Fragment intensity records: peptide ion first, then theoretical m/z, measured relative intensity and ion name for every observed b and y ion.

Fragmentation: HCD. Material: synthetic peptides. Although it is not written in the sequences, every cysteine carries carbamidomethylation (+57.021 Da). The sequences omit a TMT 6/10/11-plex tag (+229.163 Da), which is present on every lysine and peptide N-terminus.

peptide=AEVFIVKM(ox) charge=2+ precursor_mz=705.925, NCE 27
301.2073 18 b1
430.2499 33 b2
523.3112 14 y2
529.3184 37 b3
622.3796 19 y3
623.4022 100 b7^2
676.3867 38 b4
735.4636 15 y4
789.4708 34 b5
882.5320 31 y5
888.5392 30 b6
981.6005 19 y6
1110.6431 16 y7

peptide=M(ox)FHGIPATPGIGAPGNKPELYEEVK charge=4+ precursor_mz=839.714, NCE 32
331.1701 10 b3^2
359.6808 37 b4^2
376.2757 14 y1
377.2056 2 b1
416.2229 29 b5^2
464.7492 3 b6^2
475.3441 8 y2
500.2678 12 b7^2
524.2740 2 b2
550.7916 9 b8^2
604.3867 8 y3
618.3397 2 y8^2
621.0206 8 y12^3
627.8287 8 b10^2
644.6996 1 y13^3
661.3329 6 b3
684.3708 2 b11^2
712.8815 5 b12^2
718.3544 18 b4
733.4293 7 y4
748.4001 3 b13^2
752.7595 22 y17^3
786.4421 2 y18^3
796.9686 4 y9^2
831.4385 54 b5
842.4720 3 y20^3
853.9901 4 y10^2
882.5009 5 y11^2
896.4927 7 y5
931.0272 100 y12^2
966.5458 11 y13^2
995.0565 41 y14^2
999.5283 4 b7
1009.5767 4 y6
1051.5985 6 y15^2
1080.1093 11 y16^2
1100.5760 7 b8
1128.6356 48 y17^2
1179.1594 3 y18^2
1214.6780 2 y19^2
1235.6721 13 y8
1263.2045 5 y20^2
1495.7928 1 b13

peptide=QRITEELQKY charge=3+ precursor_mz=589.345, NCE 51
182.0812 12 y1
257.6686 32 b2^2
358.2288 100 b1
429.2558 45 b5^2
493.7770 50 b6^2
514.3299 45 b2
539.3391 62 y2
550.3191 10 b7^2
627.4139 10 b3
667.3976 43 y3
728.4617 18 b4
857.5042 45 b5
986.5468 58 b6

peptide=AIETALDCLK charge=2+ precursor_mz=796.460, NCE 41
301.2073 100 b1
376.2757 76 y1
414.2914 49 b2
489.3598 32 y2
543.3340 63 b3
644.3817 35 b4
649.3904 75 y3
715.4188 37 b5
764.4174 32 y4
828.5028 18 b6
877.5015 22 y5
943.5298 61 b7
948.5386 20 y6
1049.5863 24 y7
1103.5604 10 b8
1178.6288 17 y8
1291.7129 8 y9

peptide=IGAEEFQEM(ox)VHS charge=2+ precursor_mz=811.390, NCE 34
243.1088 100 y2
342.1772 11 y3
343.2543 18 b1
400.2757 6 b2
471.3128 9 b3
489.2126 5 y4
600.3555 20 b4
618.2552 3 y5
729.3980 45 b5
758.8688 2 b11^2
876.4664 25 b6
1004.5250 16 b7
1133.5676 21 b8
1280.6030 7 b9
1379.6714 4 b10

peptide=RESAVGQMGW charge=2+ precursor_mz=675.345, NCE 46
205.0972 86 y1
262.1186 66 y2
386.2713 25 b1
386.7294 12 b5^2
415.2401 25 b6^2
479.2694 31 b7^2
515.3139 13 b2
602.3459 21 b3
673.3831 67 b4
772.4515 25 b5
829.4730 100 b6
957.5315 41 b7

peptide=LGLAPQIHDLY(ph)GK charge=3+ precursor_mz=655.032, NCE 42
343.2543 11 b1
376.2757 12 y1
400.2757 18 b2
433.2972 28 y2
513.3598 43 b3
521.2520 11 y6^2
530.3292 5 b8^2
577.7941 1 y7^2
584.3969 100 b4
587.8427 9 b9^2
676.3268 18 y3
681.4497 4 b5
690.3497 2 y9^2
789.4109 19 y4
809.5082 40 b6
904.4379 22 y5
922.5923 11 b7
1041.4968 6 y6

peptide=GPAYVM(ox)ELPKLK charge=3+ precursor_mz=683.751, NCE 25
287.1917 15 b1
376.2757 24 y1
455.2816 8 b3
472.3389 100 y4^2
489.3598 10 y2
528.8809 80 y5^2
593.4022 9 y6^2
618.3448 22 b4
666.9199 11 y7^2
716.4541 14 y8^2
717.4133 26 b5
780.9467 14 b10^2
797.9858 5 y9^2
837.4886 19 b11^2
846.6177 5 y3
864.4487 7 b6
882.0307 24 y11^2
943.6705 84 y4
993.4913 43 b7
1056.7545 5 y5
1106.5753 31 b8

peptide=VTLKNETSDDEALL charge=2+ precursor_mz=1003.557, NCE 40
132.1019 1 y1
245.1860 6 y2
329.2386 35 b1
430.2863 25 b2
543.3704 14 b3
622.8843 11 b7^2
666.4004 6 b8^2
723.9139 31 b9^2
781.4273 100 b10^2
845.9486 38 b11^2
881.4672 8 b12^2
900.6282 3 b4
1014.6712 3 b5
1143.7137 2 b6
1561.8474 2 b10
1576.8268 1 y12

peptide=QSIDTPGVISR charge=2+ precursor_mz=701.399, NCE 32
175.1190 21 y1
262.1510 4 y2
358.2288 29 b1
375.2350 2 y3
445.2608 15 b2
531.3250 2 y5
558.3448 10 b3
628.3777 19 y6
673.3718 100 b4
729.4254 98 y7
774.4195 27 b5
844.4523 12 y8
928.4937 19 b7
957.5364 8 y9
1027.5621 19 b8
1044.5684 27 y10
1140.6462 6 b9
1227.6782 8 b10

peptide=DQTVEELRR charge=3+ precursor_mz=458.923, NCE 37
175.1190 100 y1
222.6557 65 y3^2
287.1770 35 y4^2
345.1971 39 b1
351.6983 9 y5^2
401.2325 13 y6^2
444.3041 4 y3
451.7563 4 y7^2
473.2557 61 b2
515.7856 52 y8^2
574.3034 96 b3
600.8247 26 b8^2
673.3718 22 b4
702.3893 17 y5
801.4577 9 y6
802.4144 26 b5
931.4570 13 b6